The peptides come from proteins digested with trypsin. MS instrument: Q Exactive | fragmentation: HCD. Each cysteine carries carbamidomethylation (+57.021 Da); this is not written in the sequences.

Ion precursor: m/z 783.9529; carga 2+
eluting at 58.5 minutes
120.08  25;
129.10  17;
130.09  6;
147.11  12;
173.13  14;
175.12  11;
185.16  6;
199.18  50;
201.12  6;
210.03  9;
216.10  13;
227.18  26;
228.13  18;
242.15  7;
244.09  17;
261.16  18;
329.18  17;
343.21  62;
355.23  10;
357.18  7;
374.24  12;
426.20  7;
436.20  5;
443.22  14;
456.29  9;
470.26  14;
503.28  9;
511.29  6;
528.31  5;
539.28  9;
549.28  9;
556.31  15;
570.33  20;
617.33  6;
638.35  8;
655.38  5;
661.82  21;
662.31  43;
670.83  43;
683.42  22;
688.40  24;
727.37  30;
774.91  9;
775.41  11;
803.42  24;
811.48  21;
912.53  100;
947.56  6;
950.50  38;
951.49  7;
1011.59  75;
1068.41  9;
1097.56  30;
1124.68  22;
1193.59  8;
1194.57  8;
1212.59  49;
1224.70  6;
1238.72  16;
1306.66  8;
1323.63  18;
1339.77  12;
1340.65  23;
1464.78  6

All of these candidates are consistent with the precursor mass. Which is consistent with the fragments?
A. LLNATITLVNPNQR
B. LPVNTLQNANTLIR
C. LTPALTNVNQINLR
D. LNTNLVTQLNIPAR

Choice D (LNTNLVTQLNIPAR). The matched b and y ions number 2 for A, 1 for B, 1 for C and 17 for D.

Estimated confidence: 0.99
Annotated peaks:
912.53: y8
1011.59: y9
343.21: y3
1124.68: y10
683.42: y6
811.48: y7
570.33: y5
228.13: b2
329.18: b3
1238.72: y11
556.31: b5
443.22: b4
1339.77: y12
175.12: y1
539.28: b5-17
456.29: y4
638.35: b6-17
426.20: b4-17
1224.70: b11
528.31: a5
655.38: b6